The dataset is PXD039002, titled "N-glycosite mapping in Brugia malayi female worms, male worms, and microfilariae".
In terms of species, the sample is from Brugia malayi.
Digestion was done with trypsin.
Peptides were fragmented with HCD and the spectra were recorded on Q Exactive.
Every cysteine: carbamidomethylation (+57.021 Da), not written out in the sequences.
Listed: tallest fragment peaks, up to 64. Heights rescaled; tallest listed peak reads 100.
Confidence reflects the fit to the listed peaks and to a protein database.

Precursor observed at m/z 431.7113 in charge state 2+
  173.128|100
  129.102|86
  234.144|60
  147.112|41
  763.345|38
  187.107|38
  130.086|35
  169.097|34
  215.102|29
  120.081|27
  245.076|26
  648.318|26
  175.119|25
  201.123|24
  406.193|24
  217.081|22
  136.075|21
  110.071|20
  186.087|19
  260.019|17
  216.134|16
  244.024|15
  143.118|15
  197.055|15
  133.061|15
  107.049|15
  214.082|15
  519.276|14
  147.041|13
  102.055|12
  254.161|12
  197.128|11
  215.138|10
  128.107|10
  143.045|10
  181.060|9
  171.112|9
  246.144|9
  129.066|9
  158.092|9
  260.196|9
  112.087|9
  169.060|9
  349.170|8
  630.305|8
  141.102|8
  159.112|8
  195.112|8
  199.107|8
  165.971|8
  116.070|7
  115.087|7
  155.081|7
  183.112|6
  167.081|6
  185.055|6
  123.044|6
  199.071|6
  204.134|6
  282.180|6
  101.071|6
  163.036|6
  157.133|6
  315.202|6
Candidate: VDELGDSK, probability 0.99
Modifications: none
Chemical formula: C35H59N9O16
Error: +0.1 ppm
Matched intensity: 39%
Cleavages seen: 7 of 7
Stretches of unproven order: none
Peak identities:
- 102.055: Imm-E
- 129.102: y1-18
- 130.086: y1-17
- 147.112: y1
- 187.107: a2
- 215.102: b2
- 216.134: y2-18
- 234.144: y2
- 349.170: y3
- 406.193: y4
- 519.276: y5
- 630.305: y6-18
- 648.318: y6
- 763.345: y7